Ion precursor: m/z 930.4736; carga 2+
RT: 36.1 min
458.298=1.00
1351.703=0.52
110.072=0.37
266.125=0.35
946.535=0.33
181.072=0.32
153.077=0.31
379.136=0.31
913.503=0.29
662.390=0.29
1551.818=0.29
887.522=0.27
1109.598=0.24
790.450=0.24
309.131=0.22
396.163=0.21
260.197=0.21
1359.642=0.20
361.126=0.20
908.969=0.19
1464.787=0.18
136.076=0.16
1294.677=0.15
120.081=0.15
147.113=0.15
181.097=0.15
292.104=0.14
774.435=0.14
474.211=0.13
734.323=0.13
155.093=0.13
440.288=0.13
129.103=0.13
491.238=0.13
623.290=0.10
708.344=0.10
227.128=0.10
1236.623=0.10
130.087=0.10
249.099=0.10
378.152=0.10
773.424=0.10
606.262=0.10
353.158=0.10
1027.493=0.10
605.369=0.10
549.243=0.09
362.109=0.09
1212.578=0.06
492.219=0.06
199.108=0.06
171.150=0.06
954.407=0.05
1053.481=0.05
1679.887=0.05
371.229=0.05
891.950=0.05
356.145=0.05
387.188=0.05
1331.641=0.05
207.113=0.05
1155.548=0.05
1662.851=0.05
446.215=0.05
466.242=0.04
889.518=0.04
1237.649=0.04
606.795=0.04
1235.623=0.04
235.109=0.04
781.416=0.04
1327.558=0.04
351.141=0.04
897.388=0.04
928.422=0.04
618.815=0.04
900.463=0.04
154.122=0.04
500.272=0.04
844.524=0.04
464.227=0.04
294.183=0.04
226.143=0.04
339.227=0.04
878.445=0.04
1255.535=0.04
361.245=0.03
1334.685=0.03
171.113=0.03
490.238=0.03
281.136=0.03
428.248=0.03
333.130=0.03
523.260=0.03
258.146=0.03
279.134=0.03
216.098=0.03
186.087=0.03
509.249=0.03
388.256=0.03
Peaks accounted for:
147.11,y1 +K
260.20,y2 +I
361.25,y3 +T
458.30,y4 +P
605.37,y5 +F
662.39,y6 +G
790.45,y7 +Q
889.52,y8 +V
946.54,y9 +G
1109.60,y10 +Y
1237.65,y11 +Q
1294.68,y12 +G
1351.70,y13 +G
1464.79,y14 +L
1551.82,y15 +S
1679.89,y16 +Q
181.07,b1 +(carb)-H
309.13,b2 +Q
396.16,b3 +S
509.25,b4 +L
623.29,b6 +GG
129.10,y1-H2O
130.09,y1-NH3
440.29,y4-H2O
773.42,y7-NH3
1334.69,y13-NH3
1662.85,y16-NH3
292.10,b2-NH3
378.15,b3-H2O
379.14,b3-NH3
491.24,b4-H2O
492.22,b4-NH3
549.24,b5-NH3
606.26,b6-NH3
734.32,b7-NH3
897.39,b8-NH3
954.41,b9-NH3
1053.48,b10-NH3
153.08,a1
281.14,a2
171.11,int(LG)
181.10,int(PT-H2O)
186.09,int(GQ)
199.11,int(PT)
216.10,int(QS)
258.15,int(SLG)
110.07,Imm-H
120.08,Imm-F
136.08,Imm-Y
Likeliest peptide: (carb)-HQSLGGQYGVQGFPTIK
Estimated confidence: probable
Next best: none found
Modifications: carbamylation on the N-terminus
Calculated monoisotopic mass: 1858.9326 Da
Cleavages seen: 16 of 16
Protein: Protein disulfide-isomerase A6 (Pdia6, Q922R8)
Neutral mass: 1858.933 Da
Order not fixed by the main ion series: none

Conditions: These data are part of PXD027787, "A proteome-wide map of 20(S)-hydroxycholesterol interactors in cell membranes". Biological source: Mus musculus. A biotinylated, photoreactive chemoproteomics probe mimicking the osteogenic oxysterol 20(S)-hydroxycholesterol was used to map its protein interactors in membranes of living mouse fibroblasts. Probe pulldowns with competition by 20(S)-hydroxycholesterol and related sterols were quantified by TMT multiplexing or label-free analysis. Protease used: trypsin. Tandem mass spectra were obtained by HCD.